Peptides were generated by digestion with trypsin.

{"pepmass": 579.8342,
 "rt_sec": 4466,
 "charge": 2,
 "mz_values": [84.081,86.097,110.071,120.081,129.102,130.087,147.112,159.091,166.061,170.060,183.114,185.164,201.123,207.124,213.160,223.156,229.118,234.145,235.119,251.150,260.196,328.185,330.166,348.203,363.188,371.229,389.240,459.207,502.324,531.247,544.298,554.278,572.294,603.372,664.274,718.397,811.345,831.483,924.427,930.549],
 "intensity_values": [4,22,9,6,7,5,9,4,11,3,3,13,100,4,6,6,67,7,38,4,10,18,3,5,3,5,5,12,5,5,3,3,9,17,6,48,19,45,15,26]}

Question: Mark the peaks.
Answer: 201.123: a2 | 229.118: b2 | 718.397: y6 | 831.483: y7 | 930.549: y8 | 86.097: imm L/I | 328.185: b3 | 603.372: y5 | 185.164: IV-CO internal | 459.207: N[Deamidated]TLE internal | 260.196: y2 | 147.112: y1 | 129.102: y1-H2O | 213.160: IV internal | 389.240: y3 | 502.324: y4 | 130.087: y1-NH3 | 371.229: y3-H2O | 84.081: imm K-NH3 | 330.166: LN[Deamidated]T internal

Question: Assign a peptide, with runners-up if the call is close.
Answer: DIVLN[Deamidated]TLEIK, probability 99%

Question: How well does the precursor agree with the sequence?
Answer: The error is -0.4 ppm, given a calculated m/z of 579.8345.

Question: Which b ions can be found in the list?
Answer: b2 and b3.

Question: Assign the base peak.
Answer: That's a2 at m/z 201.123, in other words the first 2 residues (DI), charge 1+, minus CO.